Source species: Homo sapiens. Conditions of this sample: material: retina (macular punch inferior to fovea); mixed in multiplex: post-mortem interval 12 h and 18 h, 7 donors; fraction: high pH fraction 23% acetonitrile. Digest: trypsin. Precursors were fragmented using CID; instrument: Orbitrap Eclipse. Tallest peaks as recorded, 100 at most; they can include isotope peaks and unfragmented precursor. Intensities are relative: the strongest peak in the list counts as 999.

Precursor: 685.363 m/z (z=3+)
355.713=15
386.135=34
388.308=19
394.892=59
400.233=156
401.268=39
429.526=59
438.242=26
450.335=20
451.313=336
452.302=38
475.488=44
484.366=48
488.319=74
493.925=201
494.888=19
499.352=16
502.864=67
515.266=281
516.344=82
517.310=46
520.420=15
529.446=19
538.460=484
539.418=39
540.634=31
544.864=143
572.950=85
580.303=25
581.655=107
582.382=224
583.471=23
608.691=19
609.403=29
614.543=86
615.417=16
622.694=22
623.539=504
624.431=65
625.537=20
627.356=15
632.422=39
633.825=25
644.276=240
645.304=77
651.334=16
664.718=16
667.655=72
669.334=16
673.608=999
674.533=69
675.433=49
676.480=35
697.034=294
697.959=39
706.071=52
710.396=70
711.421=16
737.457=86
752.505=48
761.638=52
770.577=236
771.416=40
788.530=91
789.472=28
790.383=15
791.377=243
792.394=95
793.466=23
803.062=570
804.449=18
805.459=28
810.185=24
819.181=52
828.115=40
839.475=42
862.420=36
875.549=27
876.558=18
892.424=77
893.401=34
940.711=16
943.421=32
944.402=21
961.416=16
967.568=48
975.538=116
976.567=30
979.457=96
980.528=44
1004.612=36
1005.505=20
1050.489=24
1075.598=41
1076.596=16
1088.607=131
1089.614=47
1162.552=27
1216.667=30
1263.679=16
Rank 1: [+304.2071]-LVSALSEASTFEDPQR
How sure: 99%
Other possibilities: n/a
Modifications: a TMTpro tag on the N-terminus; Calculated mass: 2053.0652 Da; Intensity explained: 18%; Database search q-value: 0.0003; Taxon: Homo sapiens; Residues the ladder does not order: L1-A4, P14-R16
Peak annotations:
ion	m/z
y3	400.233
b2-H2O	499.352
y4	515.266
y5	644.276
b4	675.433
b5	788.530
y6	791.377
y6 iso1	792.394
b6	875.549
b6 iso1	876.558
y7	892.424
y8-H2O	961.416
y8	979.457
b7	1004.612
y9	1050.489
b8	1075.598
b8 iso1	1076.596
y10-NH3	1162.552
b10	1263.679